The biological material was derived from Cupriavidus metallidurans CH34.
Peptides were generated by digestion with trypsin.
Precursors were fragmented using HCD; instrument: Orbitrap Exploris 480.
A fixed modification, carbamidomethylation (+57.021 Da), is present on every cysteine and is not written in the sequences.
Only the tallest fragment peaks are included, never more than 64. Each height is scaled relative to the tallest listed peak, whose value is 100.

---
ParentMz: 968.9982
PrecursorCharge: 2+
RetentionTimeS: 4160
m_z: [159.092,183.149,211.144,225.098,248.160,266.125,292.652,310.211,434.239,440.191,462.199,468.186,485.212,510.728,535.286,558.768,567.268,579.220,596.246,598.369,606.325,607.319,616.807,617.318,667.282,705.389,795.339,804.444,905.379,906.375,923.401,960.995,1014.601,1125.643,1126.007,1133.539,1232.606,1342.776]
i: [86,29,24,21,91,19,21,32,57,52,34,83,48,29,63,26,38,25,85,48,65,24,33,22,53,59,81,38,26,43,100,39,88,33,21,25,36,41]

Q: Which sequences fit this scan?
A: NTDHQAQQPLVVATWTK (prob. 0.99)

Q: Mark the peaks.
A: 248.160 is y2 | 434.239 is y3 | 535.286 is y4 | 606.325 is y5 | 705.389 is y6 | 1014.601 is y9 | 468.186 is b4 | 596.246 is b5 | 667.282 is b6 | 795.339 is b7 | 923.401 is b8 | 462.199 is b8++ | 510.728 is b9++ | 1133.539 is b10 | 567.268 is b10++ | 1232.606 is b11 | 616.807 is b11++ | 1125.643 is y10-NH3 | 579.220 is b5-NH3 | 905.379 is b8-H2O | 906.375 is b8-NH3 | 440.191 is a4 | 183.149 is internal PL-CO | 211.144 is internal PL | 266.125 is internal HQ | 310.211 is internal PLV | 159.092 is Imm-W